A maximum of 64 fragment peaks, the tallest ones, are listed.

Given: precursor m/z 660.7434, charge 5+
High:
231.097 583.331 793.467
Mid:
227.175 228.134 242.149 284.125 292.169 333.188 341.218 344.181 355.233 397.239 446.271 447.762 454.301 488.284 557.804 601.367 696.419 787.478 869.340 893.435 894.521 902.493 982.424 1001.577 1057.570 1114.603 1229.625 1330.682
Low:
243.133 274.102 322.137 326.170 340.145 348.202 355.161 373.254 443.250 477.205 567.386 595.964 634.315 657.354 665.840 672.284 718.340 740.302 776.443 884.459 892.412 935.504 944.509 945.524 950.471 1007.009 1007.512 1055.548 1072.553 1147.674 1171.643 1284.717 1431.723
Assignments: 333.188 = y3 +SAR, 446.271 = y4 +I, 583.331 = y5 +H, 292.169 = y5^2, 696.419 = y6 +L, 793.467 = y7 +P, 397.239 = y7^2, 894.521 = y8 +T, 447.762 = y8^2, 1057.570 = y9 +Y, 1114.603 = y10 +G, 557.804 = y10^2, 1229.625 = y11 +N(deam), 1330.682 = y12 +T, 665.840 = y12^2, 1431.723 = y13 +T, 893.435 = y17^2, 595.964 = y17^3, 231.097 = b2 +TE, 344.181 = b3 +I, 443.250 = b4 +V, 776.443 = y7-NH3, 326.170 = b3-H2O, 227.175 = internal LL, 228.134 = internal VQ, 242.149 = internal QL, 243.133 = internal EI, 274.102 = internal TN(deam)G, 284.125 = internal PDA, 322.137 = internal GYT, 340.145 = internal HMA, 341.218 = internal IVQ, 348.202 = internal PLH, 355.161 = internal PDAA, 355.233 = internal QLL, 454.301 = internal IVQL, 477.205 = internal HMAH
Proposed sequence: TEIVQLLLQHMAHPDAATTN(deam)GYTPLHISAR (99%)
Mods: deamidation on N20; Molecular formula: C145H231N41O45S; Precursor mass error: +1.1 ppm; Explained intensity: 78%; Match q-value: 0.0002; Source protein: Ankyrin-2 (Ank2, Q8C8R3); Protein positions: 510-539; Organism: Mus musculus; Measured neutral mass: 3298.681 Da; Order taken from the database: T1-E2, Q5-H13, P14-A17, S28-R30

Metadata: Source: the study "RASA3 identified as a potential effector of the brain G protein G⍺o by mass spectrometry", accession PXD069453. Source species: Mus musculus. Conditions of this sample: material: whole brain lysate immunoprecipitate; treatment: anti-Gαo IP, GDP; dose: 100 µM nucleotide; extract: gel plug in-gel tryptic digest. The proteins were cleaved with trypsin. Instrument of acquisition: Q Exactive Plus.